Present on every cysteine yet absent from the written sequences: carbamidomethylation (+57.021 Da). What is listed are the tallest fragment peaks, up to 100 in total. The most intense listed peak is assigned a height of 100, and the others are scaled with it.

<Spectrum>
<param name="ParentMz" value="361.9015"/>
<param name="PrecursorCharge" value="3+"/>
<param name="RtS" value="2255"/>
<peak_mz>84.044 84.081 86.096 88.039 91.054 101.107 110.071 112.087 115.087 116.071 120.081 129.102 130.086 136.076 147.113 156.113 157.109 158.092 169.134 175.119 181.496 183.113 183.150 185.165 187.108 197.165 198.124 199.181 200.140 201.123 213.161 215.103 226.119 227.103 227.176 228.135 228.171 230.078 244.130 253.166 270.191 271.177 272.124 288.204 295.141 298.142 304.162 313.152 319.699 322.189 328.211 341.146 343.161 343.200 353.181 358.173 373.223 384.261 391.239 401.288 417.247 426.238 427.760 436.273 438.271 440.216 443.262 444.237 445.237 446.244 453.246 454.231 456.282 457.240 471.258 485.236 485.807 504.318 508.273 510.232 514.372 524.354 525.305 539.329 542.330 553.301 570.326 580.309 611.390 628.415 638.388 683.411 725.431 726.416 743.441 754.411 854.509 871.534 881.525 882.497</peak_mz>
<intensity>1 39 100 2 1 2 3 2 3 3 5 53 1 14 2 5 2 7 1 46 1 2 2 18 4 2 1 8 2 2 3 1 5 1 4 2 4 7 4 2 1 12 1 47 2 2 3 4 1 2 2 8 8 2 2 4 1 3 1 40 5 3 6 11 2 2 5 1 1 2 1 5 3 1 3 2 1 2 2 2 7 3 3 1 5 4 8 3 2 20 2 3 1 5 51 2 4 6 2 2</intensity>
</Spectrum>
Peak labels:
175.12,y1
288.20,y2
401.29,y3
514.37,y4
628.42,y5
743.44,y6
871.53,y7
436.27,y7(2+)
485.81,y8(2+)
213.16,b2
456.28,b4
570.33,b5
683.41,b6
157.11,y1-18
158.09,y1-17
270.19,y2-18
271.18,y2-17
384.26,y3-17
611.39,y5-17
725.43,y6-18
726.42,y6-17
854.51,y7-17
427.76,y7-17(2+)
438.27,b4-18
553.30,b5-17
185.17,a2
542.33,a5
199.18,LI-28 internal
200.14,NL-28 internal
227.18,LI internal
228.14,NL internal
228.17,VK internal
230.08,DN internal
244.13,KD internal
343.16,DNL internal
343.20,VKD internal
358.17,KDN internal
457.24,VKDN internal
471.26,KDNL internal
84.08,imm K-17
86.10,imm L/I
88.04,imm D
101.11,imm K
112.09,imm R-17
Peptide candidates:
#1 LVKDNLIIR | confident
Modified residues: none | Theoretical neutral mass: 1082.6812 Da | Mass error: +1.4 ppm | Intensity explained: 72% | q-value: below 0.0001 | Source protein: Ribosomal protein RPL19 (RPL19, A0A125YMW1) | Protein positions: 43-51 | Protein's organism: Toxoplasma gondii | Neutral mass: 1082.683 Da | Stretches of unproven order: none

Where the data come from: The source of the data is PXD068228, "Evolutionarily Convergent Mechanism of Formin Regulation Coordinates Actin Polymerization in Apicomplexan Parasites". The sample is from Toxoplasma gondii ME49. Conditions of this sample: strain: ME49; extract: in-gel tryptic digest. Enzyme used for proteolysis: trypsin. The mass spectrometer used for acquisition was Orbitrap Eclipse.